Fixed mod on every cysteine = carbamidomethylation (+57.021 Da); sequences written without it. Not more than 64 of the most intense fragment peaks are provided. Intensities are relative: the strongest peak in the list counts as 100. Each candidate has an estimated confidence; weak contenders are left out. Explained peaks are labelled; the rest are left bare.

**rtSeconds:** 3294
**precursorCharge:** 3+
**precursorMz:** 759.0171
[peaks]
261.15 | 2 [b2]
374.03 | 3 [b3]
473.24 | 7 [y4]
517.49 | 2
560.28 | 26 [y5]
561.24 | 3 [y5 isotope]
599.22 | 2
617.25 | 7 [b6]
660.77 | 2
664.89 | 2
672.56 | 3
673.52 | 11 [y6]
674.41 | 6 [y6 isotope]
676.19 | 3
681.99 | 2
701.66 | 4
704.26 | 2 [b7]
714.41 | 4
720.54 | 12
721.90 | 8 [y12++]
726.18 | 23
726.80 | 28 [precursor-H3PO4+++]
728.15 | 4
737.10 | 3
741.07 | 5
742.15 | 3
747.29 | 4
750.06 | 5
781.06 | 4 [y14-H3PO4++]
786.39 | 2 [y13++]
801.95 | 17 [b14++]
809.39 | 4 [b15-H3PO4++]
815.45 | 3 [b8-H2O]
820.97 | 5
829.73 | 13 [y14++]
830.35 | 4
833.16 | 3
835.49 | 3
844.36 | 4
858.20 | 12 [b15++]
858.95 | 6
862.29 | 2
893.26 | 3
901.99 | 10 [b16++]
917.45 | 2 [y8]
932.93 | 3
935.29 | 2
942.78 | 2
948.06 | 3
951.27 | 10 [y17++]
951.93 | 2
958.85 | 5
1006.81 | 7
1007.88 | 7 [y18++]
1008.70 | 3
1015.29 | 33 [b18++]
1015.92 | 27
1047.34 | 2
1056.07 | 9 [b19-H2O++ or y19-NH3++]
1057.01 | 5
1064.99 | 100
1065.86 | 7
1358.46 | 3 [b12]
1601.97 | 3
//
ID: FIIGSVSEDNS[Phospho]EDEISNLVK, probability 95%
Modifications: phosphorylation on S11
Calculated monoisotopic mass: 2274.0305 Da
Backbone bonds with an ion: 10 of 19
Taxon: Mus musculus
Precursor neutral mass: 2274.029 Da

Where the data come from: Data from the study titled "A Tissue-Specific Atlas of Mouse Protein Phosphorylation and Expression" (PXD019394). The sample was obtained from Mus musculus. Conditions of this sample: run type: fraction series; material: testis; extract: phosphopeptides, SCX-IMAC enrichment; fraction: 3. The protein sample was treated with trypsin for digestion. The instrument in this experiment was LTQ Orbitrap; ions were fragmented by CID. Expect fragment mass errors of up to 0.5 m/z.